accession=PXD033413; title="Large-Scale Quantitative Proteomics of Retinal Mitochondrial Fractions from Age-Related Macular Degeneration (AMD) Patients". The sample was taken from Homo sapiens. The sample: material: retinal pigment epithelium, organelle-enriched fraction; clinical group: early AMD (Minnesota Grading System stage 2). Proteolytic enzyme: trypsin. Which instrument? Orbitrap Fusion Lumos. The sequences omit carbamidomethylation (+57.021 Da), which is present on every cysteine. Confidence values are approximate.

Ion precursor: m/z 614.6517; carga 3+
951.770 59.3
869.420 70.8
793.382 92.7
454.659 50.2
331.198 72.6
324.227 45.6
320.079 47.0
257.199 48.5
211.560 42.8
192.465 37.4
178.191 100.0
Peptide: KKHEEAIHAVACHPSK [60%]
Measured neutral mass: 1840.933 Da
Peaks accounted for:
b2 257.199
y3 331.198
y14²⁺ 793.382
y8 869.420